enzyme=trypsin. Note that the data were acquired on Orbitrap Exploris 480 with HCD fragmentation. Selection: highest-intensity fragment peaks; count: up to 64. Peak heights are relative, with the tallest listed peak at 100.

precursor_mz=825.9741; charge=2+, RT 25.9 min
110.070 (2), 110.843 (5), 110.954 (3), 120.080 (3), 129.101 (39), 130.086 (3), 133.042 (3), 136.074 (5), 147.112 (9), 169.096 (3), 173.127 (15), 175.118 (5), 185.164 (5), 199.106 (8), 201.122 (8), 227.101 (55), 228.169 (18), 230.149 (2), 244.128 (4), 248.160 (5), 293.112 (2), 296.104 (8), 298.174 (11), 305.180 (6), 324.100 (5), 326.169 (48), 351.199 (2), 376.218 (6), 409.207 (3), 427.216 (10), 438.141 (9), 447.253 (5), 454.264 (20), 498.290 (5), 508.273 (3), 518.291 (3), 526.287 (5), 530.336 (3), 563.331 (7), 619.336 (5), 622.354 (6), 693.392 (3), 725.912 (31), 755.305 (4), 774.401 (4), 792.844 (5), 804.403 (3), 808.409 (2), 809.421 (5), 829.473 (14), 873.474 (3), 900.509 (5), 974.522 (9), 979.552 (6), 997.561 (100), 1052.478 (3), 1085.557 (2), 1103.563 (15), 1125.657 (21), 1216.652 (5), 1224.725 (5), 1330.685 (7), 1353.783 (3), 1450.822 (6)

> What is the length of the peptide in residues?
The peptide is 17 residues long.

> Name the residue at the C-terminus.
K = lysine.

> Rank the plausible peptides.
SLPEVKPAPITAAAGTK (confident)

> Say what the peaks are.
129.101: y1-H2O, 130.086: y1-NH3, 147.112: y1, 169.096: internal PA, 173.127: a2, 199.106: internal PE-CO, 201.122: b2, 227.101: internal PE, 228.169: internal VK, 230.149: y2-H2O, 244.128: internal TAA, 248.160: y2, 298.174: b3, 305.180: y3, 326.169: internal PEV, 376.218: y4, 409.207: b4-H2O, 427.216: b4, 447.253: y5, 454.264: internal PEVK, 498.290: a5, 508.273: b5-H2O, 518.291: y6, 526.287: b5, 563.331: y12²⁺, 619.336: y7, 622.354: internal PEVKPA, 693.392: b15-H2O²⁺, 725.912: y15²⁺, 829.473: y9, 900.509: y10, 979.552: y11-H2O, 997.561: y11, 1125.657: y12, 1224.725: y13, 1450.822: y15

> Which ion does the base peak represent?
That peak, m/z 997.561, is y11: the last 11 residues (PAPITAAAGTK), charge 1+.

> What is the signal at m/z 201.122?
For m/z 201.122, the assignment is b2: the first 2 residues (SL), charge 1+.

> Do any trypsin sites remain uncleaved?
None were missed.